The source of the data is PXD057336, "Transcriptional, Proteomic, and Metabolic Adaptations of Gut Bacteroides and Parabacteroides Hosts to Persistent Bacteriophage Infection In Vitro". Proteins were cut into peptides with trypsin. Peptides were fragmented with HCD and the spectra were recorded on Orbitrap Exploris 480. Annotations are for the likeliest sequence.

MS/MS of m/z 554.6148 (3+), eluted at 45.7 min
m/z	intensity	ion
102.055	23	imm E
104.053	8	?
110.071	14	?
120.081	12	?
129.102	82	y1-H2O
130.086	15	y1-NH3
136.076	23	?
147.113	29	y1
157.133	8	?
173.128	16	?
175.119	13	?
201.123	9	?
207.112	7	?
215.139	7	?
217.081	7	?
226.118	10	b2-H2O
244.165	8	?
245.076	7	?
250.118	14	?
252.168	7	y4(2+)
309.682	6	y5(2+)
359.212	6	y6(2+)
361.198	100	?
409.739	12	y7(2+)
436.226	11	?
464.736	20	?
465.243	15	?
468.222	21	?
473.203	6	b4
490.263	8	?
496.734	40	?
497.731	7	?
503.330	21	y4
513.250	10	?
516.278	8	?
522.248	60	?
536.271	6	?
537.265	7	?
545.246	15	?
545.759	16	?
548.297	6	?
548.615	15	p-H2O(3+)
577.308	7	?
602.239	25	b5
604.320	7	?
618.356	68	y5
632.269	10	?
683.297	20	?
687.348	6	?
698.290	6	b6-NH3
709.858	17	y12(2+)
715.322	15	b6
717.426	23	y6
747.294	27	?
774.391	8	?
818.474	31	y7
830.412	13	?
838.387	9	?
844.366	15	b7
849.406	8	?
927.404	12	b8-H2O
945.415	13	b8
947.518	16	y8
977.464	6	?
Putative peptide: DKDNELETVDSIRK, 99%
Precursor error: -2.5 ppm | Matched intensity: 43% | Bonds covered: 9 of 13 | Measured neutral mass: 1660.823 Da